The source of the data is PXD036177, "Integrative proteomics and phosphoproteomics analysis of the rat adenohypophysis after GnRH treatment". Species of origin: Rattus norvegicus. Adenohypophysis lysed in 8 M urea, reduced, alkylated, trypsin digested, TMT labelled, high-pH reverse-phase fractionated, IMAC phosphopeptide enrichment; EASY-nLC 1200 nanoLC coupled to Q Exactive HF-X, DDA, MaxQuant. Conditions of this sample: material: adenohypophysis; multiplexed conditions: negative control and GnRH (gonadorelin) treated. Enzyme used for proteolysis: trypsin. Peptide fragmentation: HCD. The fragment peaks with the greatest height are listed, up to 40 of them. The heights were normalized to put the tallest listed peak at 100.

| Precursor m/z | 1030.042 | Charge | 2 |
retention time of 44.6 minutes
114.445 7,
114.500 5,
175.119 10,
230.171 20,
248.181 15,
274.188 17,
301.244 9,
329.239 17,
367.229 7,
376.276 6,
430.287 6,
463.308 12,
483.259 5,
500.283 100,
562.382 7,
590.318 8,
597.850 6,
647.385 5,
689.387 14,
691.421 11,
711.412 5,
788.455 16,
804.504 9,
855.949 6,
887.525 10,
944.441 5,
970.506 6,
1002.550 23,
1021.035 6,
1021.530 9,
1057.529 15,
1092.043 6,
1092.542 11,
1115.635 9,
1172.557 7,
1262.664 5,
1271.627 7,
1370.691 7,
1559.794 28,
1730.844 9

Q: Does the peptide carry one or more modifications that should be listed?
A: The answer is yes: a TMT 6/10/11-plex tag on the N-terminus and carbamidomethylation on C3.

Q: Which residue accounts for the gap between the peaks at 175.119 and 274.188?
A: Observed 99.069, residue mass 99.068, matched to valine (V).

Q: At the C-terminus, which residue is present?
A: R, arginine.

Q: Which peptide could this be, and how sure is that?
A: (tmt)-VTC(cam)VVVDISQNDPEVR
Conf.: 0.99

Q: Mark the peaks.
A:
mz,ion
175.12,y1
230.17,cleaved tag
274.19,y2
301.24,a1
329.24,b1
430.29,b2
483.26,y4-NH3
500.28,y4
590.32,b3
689.39,b4
788.46,b5
887.53,b6
944.44,y8
1002.55,b7
1021.04,precursor-H2O 2+
1021.53,precursor-NH3 2+
1057.53,y9
1115.64,b8
1172.56,y10
1271.63,y11
1370.69,y12
1559.79,b12
1730.84,y15

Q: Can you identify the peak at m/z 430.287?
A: m/z 430.287: b2, the first 2 residues (VT), charge 1+.

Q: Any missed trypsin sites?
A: There are none.

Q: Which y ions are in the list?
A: y1, y2, y4, y8, y9, y10, y11, y12 and y15.

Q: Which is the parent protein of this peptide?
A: Ig gamma-2A chain C region (Igg-2a, P20760), residues 134 to 149; the same sequence is also encoded elsewhere (other genes: 3).